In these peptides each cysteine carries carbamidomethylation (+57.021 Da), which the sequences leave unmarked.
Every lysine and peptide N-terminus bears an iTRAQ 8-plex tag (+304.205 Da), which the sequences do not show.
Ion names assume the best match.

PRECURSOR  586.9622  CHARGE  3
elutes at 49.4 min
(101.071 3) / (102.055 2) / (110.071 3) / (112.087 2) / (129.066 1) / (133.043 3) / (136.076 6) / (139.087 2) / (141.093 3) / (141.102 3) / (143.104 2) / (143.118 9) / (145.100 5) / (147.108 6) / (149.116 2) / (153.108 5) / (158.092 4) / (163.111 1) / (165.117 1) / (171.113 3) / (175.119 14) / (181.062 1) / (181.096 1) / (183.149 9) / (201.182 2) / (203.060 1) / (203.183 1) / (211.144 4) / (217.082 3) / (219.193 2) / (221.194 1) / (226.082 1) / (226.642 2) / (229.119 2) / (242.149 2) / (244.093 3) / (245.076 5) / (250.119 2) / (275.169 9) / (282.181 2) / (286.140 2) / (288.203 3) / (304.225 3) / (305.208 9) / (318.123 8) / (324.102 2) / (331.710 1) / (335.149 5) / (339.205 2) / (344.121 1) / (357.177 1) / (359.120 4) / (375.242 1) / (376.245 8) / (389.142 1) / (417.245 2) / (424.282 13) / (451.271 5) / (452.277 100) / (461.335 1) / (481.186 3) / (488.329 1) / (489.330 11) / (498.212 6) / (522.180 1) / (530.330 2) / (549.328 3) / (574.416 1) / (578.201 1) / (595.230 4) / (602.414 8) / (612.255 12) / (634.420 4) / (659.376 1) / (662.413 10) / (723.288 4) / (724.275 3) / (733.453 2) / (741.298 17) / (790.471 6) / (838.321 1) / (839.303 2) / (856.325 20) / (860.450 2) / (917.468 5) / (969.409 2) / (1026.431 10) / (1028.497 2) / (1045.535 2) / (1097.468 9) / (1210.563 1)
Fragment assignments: y1 = 175.12 | y2 = 335.15 | y3 = 498.21 | y4 = 612.26 | y5 = 741.30 | y6 = 856.33 | y7 = 969.41 | y8 = 1026.43 | y9 = 1097.47 | b1 = 452.28 | b2 = 549.33 | b3 = 662.41 | b4 = 733.45 | b5 = 790.47 | y1-NH3 = 158.09 | y2-NH3 = 318.12 | y3-NH3 = 481.19 | y4-NH3 = 595.23 | y5-H2O = 723.29 | y5-NH3 = 724.28 | y6-H2O = 838.32 | y6-NH3 = 839.30 | a1 = 424.28 | a3 = 634.42 | int AG-CO = 101.07 | int AG = 129.07 | int GL-CO = 143.12 | int GL = 171.11 | int PL-CO = 183.15 | int PL = 211.14 | int DE-CO = 217.08 | int EN-H2O = 226.08 | int LD = 229.12 | int LAG = 242.15 | int EN = 244.09 | int DE = 245.08 | int PLA = 282.18 | int GLD = 286.14 | int YC = 324.10 | int PLAG = 339.21 | int AGLD = 357.18 | int DEN = 359.12 | int DENY = 522.18 | imm(E) = 102.06 | imm(R-NH3) = 112.09 | imm(C(cam)) = 133.04 | imm(Y) = 136.08
ID: FPLAGLDENYCR
Reliability: very high, 99%
Calculated monoisotopic mass: 1757.8714 Da
Mass error: -3.7 ppm
Share of listed intensity explained: 72%
Backbone bonds with an ion: 11 of 11
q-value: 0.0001
Protein: Plasminogen (PLG, A0A452E7A0)
Neutral mass: 1757.865 Da
Order not shown by the fragments: none

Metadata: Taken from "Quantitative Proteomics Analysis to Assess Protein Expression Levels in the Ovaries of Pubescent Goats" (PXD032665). The sample comes from Capra hircus. Conditions of this sample: strain: Anhui white goat; material: ovary; itraq mix: prepubertal and pubertal ovaries. The digest was prepared with trypsin. MS/MS acquired on Q Exactive HF.